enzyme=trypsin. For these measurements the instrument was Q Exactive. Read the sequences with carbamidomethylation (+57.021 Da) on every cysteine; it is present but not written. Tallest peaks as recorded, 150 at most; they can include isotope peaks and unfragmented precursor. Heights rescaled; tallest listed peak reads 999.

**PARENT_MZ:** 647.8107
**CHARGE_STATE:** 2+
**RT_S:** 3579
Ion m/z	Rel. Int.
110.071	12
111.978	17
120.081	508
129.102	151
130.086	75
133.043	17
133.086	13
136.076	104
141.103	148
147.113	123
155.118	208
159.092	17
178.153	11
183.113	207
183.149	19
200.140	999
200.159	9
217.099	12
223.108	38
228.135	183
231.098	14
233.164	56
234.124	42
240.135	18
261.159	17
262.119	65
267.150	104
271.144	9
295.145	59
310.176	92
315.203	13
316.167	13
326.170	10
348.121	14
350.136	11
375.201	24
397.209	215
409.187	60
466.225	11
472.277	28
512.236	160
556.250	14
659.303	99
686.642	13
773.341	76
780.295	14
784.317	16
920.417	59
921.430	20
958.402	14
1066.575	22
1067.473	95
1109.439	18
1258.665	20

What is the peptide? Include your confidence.
1) NIFFNFN[Deamidated]SYK (99%)

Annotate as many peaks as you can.
y(1) at 147.113, y(2) at 310.176, y(3) at 397.209, y(4) at 512.236, y(5) at 659.303, y(6) at 773.341, y(7) at 920.417, y(8) at 1067.473, b(2) at 228.135, b(3) at 375.201, y(1)-H2O at 129.102, y(1)-NH3 at 130.086, a(2) at 200.140, int IF-CO at 233.164, int FN-CO at 234.124, int IF at 261.159, int FN at 262.119, int FF-CO at 267.150, int FF at 295.145, int FN[Deamidated]S at 350.136, int FFN at 409.187, immonium F at 120.081, immonium Y at 136.076

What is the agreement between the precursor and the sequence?
With a calculated m/z of 647.8088, the error comes to +3.0 ppm.

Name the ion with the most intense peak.
Ion a(2) is the peak at m/z 200.140: the first 2 residues (NI), charge 1+, minus CO.

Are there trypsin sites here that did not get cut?
None.

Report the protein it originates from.
Beta sliding clamp (dnaN, S5ZL25, Treponema pedis), residues 222 to 231.